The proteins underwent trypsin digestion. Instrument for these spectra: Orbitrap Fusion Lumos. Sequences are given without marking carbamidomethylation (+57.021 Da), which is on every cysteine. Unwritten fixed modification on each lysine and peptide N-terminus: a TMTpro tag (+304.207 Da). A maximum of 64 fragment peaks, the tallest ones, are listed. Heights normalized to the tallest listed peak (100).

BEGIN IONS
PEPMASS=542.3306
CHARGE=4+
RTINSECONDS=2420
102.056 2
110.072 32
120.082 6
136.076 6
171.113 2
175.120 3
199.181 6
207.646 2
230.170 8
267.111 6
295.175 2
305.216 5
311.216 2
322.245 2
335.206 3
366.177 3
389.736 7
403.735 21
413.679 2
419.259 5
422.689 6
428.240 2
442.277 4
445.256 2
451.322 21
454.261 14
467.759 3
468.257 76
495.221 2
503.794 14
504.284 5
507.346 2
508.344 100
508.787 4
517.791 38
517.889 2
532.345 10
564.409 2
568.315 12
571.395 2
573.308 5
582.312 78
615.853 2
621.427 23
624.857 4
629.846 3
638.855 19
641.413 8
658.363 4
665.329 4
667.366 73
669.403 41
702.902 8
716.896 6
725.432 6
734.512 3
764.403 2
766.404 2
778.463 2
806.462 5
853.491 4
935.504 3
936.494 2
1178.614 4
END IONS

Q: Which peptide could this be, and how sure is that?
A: NLHHEVELGVLLGK 99%

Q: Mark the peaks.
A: 508.344 [y2], 582.312 [b7^2+], 468.257 [b5^2+], 667.366 [b9^2+], 669.403 [b3], 517.791 [b6^2+], 110.072 [Imm-H], 621.427 [y3], 403.735 [b4^2+], 451.322 [y1], 638.855 [b8^2+], 532.345 [b2], 641.413 [a3], 267.111 [int. HE], 716.896 [b10^2+], 305.216 [cleaved tag], 419.259 [b1], 573.308 [b7-H2O^2+], 806.462 [b4], 658.363 [b9-H2O^2+], 508.787 [b6-H2O^2+], 734.512 [y4], 335.206 [b3^2+], 935.504 [b5], 629.846 [b8-H2O^2+], 366.177 [int. HEV], 495.221 [int. HEVE], 778.463 [a4], 171.113 [int. LG], 311.216 [y3^2+], 102.056 [Imm-E]

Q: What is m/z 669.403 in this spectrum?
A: m/z 669.403: b3, the first 3 residues (NLH), charge 1+.